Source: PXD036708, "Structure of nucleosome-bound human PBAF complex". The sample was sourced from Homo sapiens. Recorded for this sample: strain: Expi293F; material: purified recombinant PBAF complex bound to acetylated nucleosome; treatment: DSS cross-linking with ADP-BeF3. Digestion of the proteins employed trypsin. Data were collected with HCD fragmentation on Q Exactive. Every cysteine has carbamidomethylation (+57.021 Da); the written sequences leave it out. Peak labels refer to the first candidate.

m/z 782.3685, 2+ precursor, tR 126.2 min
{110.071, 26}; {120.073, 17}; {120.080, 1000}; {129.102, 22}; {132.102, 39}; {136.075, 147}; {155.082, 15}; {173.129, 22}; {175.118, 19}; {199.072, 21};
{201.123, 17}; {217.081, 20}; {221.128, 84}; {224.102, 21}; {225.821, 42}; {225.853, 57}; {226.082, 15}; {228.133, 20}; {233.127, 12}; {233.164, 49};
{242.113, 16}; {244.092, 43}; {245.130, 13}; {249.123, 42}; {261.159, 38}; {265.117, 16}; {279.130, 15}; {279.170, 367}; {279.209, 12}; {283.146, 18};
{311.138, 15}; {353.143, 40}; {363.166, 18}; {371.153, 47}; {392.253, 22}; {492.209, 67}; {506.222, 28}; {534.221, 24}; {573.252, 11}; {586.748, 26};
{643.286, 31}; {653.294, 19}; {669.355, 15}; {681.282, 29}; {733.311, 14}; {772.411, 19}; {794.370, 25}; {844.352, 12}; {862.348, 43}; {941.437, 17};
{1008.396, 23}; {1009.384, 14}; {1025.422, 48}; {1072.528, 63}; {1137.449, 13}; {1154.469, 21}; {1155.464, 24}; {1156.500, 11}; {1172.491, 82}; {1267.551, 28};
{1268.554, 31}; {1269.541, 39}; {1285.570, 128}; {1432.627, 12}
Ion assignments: {"132.10": "y1", "279.17": "y2", "392.25": "y3", "1072.53": "y9", "249.12": "b2", "363.17": "b3", "492.21": "b4", "733.31": "b7", "862.35": "b8", "1025.42": "b9", "1172.49": "b10", "1285.57": "b11", "1432.63": "b12", "261.16": "y2-H2O", "844.35": "b8-H2O", "1008.40": "b9-NH3", "1154.47": "b10-H2O", "1155.46": "b10-NH3", "1267.55": "b11-H2O", "1268.55": "b11-NH3", "221.13": "a2", "155.08": "int(PG)", "199.07": "int(SE-H2O)", "217.08": "int(SE)", "224.10": "int(PGS-H2O)", "226.08": "int(NE-H2O)", "242.11": "int(PGS)", "244.09": "int(NE)", "283.15": "int(YF-CO)", "311.14": "int(YF)", "371.15": "int(EPGS)", "534.22": "int(PGSEY)", "681.28": "int(PGSEYF)", "120.08": "immonium F", "136.08": "immonium Y"}
Interpretation: TFNEPGSEYFIFL
Confidence: secure, 99%
Mods: none; Formula: C76H102N14O22; Explained intensity: 80%; Cleavages seen: 9 of 12; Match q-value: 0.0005; Precursor neutral mass: 1562.722 Da; Peptide ends: one end was not made by the enzyme; Residues the ladder does not order: T1-F2, P5-S7